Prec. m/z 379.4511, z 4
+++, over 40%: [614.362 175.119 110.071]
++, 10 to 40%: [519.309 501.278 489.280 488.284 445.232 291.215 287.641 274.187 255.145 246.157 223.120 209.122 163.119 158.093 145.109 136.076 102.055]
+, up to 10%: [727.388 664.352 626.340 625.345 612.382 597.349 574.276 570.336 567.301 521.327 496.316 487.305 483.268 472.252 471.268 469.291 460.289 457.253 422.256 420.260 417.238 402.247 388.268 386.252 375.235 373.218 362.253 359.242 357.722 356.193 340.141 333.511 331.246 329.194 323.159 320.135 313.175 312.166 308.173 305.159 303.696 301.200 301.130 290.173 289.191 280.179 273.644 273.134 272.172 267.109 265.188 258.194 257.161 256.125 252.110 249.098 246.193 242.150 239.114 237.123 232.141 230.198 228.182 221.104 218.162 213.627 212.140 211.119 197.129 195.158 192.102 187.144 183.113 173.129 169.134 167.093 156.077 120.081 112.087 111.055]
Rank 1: (+144.10)-TLEHYTHNTVR
How sure: very strong
Also possible: nothing close
Chemical formula: C63[13C]3H103N20[15N]O20; Monoisotopic mass: 1513.7759 Da; Matched intensity: 51%; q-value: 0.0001; Protein match: Serine/threonine-protein phosphatase 2B catalytic subunit gamma isoform (Ppp3cc, P48455); Protein positions: 240-250; Organism: Mus musculus; Neutral mass: 1513.775 Da
Interpreted peaks: 175.119: y(1); 274.187: y(2); 375.235: y(3); 489.280: y(4); 626.340: y(5); 727.388: y(6); 246.157: b(1); 359.242: b(2); 488.284: b(3); 625.345: b(4); 313.175: b(4)++; 445.232: b(6)++; 158.093: y(1)-NH3; 257.161: y(2)-NH3; 471.268: y(4)-H2O; 472.252: y(4)-NH3; 305.159: y(5)-NH3++; 218.162: a(1); 331.246: a(2); 460.289: a(3); 597.349: a(4); 211.119: internal TH-CO; 221.104: internal TH-H2O; 239.114: internal TH; 249.098: internal EH-H2O; 252.110: internal HN; 267.109: internal EH; 273.134: internal HY-CO; 301.130: internal HY; 102.055: Imm-E; 110.071: Imm-H; 112.087: Imm-R-NH3; 136.076: Imm-Y; 145.109: intact tag

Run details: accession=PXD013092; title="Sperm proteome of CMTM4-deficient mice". The biological material was derived from Mus musculus. The sample: material: sperm; itraq mix: Cmtm4 knockout and wild type. The proteins had been digested by trypsin. Acquisition was done on Q Exactive.